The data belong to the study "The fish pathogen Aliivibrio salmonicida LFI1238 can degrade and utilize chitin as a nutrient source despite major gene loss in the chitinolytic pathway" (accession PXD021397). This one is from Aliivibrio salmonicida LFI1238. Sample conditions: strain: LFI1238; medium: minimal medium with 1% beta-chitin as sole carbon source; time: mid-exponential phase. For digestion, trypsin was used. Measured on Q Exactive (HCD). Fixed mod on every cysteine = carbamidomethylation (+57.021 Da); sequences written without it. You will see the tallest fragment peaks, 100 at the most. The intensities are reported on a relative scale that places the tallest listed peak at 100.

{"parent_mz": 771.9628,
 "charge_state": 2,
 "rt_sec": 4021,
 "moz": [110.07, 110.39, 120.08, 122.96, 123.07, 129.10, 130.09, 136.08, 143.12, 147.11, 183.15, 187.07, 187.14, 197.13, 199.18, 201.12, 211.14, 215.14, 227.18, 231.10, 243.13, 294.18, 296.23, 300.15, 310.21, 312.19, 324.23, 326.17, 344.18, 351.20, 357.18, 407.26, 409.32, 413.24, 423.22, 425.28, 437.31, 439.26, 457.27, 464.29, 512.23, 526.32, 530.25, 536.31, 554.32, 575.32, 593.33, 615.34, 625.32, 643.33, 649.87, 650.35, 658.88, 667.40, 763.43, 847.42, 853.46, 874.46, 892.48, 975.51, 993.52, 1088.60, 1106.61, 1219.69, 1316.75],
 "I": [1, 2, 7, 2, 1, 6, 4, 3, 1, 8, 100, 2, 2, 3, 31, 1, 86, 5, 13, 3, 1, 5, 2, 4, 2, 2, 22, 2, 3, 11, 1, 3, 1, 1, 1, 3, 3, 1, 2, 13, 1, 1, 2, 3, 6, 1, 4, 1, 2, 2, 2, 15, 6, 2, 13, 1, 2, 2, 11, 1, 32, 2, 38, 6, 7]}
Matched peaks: y1 +K (147.11), y2 +F (294.18), y3 +G (351.20), y4 +L (464.29), y5 +E (593.33), y6 +G (650.35), y7 +L (763.43), y8 +E (892.48), y9 +T (993.52), y10 +I (1106.61), y11 +I (1219.69), y12 +P (1316.75), y12²⁺ (658.88), b2 +LL (227.18), b3 +P (324.23), b4 +I (437.31), y1-H2O (129.10), y1-NH3 (130.09), y5-H2O (575.32), y8-H2O (874.46), y9-H2O (975.51), y10-H2O (1088.60), y12-H2O²⁺ (649.87), a2 (199.18), a3 (296.23), a4 (409.32), int. LP-CO (183.15), int. GE (187.07), int. IT-CO (187.14), int. IT-H2O (197.13), int. LP (211.14), int. IT (215.14), int. TE (231.10), int. EL (243.13), int. ELG (300.15), int. ITE-H2O (326.17), int. ITE (344.18), int. GELG (357.18), int. LGEL (413.24), int. PIIT (425.28), int. IITE (457.27), int. PIITE (554.32), int. PIITEL (667.40), Imm-F (120.08)
Best match: LLPIITELGELGFK (99%)
Modified residues: none
Monoisotopic mass: 1541.9069 Da
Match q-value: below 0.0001
Source protein: 23S rRNA (guanosine-2'-O-)-methyltransferase RlmB (rlmB, B6EMP7)
Position in protein: 37-50
Order not shown by the fragments: none